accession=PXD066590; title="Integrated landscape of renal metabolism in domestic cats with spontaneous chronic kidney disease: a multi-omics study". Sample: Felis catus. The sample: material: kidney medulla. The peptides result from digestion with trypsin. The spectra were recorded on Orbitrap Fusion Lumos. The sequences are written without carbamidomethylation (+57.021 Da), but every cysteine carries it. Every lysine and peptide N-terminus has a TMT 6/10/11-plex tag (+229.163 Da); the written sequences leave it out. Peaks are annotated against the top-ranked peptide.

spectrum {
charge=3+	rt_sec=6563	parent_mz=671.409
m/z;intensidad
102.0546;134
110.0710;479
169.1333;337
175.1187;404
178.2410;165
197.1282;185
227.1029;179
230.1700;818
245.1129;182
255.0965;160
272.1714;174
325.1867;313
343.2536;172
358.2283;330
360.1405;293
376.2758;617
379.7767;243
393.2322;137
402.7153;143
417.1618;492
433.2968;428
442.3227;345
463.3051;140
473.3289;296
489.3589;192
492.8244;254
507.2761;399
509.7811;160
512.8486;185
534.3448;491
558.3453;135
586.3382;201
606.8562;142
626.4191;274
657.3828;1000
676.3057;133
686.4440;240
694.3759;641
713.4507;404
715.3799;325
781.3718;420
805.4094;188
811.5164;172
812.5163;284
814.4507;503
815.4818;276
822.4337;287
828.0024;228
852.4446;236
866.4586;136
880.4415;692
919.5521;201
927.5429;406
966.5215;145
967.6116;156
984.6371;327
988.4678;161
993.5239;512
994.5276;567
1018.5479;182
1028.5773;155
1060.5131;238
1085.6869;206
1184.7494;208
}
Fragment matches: 102.0546: immonium E | 175.1187: y1 | 230.1700: cleaved tag | 358.2283: b1 | 379.7767: y4++ | 492.8244: y6++ | 534.3448: y7-H2O++ | 558.3453: a3 | 586.3382: b3 | 715.3799: b4 | 814.4507: b5 | 828.0024: y12++ | 919.5521: b12++ | 927.5429: b6 | 967.6116: y6-NH3 | 984.6371: y6 | 1028.5773: b7 | 1085.6869: y7
Peptide call: QVEEVLTPEILKR (prob. 0.99)
Calculated mass: 2011.2083 Da | Share of listed intensity explained: 29% | Protein match: Serpin domain-containing protein (SERPINA4, A0ABI7Y395) | Position in protein: 314-326 | Protein's organism: Felis catus